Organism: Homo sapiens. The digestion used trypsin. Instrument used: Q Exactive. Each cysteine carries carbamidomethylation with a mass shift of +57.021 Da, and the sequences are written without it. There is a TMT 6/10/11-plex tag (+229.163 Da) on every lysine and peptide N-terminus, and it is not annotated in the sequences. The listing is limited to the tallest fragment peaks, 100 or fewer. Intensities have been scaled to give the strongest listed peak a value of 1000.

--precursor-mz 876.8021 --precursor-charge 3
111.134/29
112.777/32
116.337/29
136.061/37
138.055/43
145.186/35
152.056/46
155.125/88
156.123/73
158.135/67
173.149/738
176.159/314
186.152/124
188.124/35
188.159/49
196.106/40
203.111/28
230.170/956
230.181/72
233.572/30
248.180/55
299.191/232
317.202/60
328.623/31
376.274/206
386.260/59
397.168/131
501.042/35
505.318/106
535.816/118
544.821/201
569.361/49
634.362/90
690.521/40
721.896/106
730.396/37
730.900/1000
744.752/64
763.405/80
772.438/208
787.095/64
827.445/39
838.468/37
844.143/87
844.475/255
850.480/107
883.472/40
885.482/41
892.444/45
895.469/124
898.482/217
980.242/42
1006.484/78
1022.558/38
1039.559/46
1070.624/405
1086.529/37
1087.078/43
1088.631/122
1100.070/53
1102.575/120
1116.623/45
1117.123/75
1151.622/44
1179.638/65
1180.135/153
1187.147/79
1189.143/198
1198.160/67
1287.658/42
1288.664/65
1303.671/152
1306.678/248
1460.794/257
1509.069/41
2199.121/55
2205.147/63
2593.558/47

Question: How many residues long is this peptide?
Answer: 14 amino acid residues.

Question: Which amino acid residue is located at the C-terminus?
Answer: Lysine (K)

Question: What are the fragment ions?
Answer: 376.274 y1 | 505.318 y2 | 634.362 y3 | 763.405 y4 | 892.444 y5 | 1006.484 y6 | 1460.794 y8 | 730.900 y8++ | 1116.623 y13++ | 744.752 y13+++ | 397.168 b1 | 721.896 y8-H2O++ | 1070.624 b6-H3PO4 | 535.816 b6-H3PO4++ | 844.143 precursor-H3PO4+++ | 569.361 int PKN | 730.396 int KNEE | 772.438 int PTKTD | 827.445 int PKNEE | 230.170 whole tag | 844.475 precursor-H3PO4+++ iso1 | 1117.123 y13++ iso1

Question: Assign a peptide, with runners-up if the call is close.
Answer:
* S(ph)PTKTDPKNEEEEK	0.98